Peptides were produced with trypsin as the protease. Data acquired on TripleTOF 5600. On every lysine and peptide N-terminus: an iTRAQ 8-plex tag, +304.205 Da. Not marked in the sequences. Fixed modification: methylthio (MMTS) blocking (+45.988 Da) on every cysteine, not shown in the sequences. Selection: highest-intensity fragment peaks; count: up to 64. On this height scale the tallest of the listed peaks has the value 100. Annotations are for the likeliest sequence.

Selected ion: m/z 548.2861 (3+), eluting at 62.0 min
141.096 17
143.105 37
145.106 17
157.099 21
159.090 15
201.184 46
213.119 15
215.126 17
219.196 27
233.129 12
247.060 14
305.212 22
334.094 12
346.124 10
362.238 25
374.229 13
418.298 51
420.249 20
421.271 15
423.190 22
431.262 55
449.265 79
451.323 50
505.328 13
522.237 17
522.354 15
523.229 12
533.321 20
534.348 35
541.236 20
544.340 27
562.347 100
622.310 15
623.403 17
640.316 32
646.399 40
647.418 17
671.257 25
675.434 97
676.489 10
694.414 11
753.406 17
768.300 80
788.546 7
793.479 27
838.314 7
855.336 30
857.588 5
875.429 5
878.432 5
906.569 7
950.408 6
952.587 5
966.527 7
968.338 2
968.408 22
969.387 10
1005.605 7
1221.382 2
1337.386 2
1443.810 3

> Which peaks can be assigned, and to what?
423.190 is y_3, 671.257 is y_5, 768.300 is y_6, 855.336 is y_7, 968.408 is y_8, 362.238 is b_1, 449.265 is b_2, 562.347 is b_3, 675.434 is b_4, 838.314 is y_7-NH3, 950.408 is y_8-H2O, 431.262 is b_2-H2O, 544.340 is b_3-H2O, 421.271 is a_2, 534.348 is a_3, 346.124 is int(PCV), 305.212 is intact tag

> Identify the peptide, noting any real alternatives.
{"GSIIISPCVVCR": "99%"}

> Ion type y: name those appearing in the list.
y3, y5, y6, y7 and y8.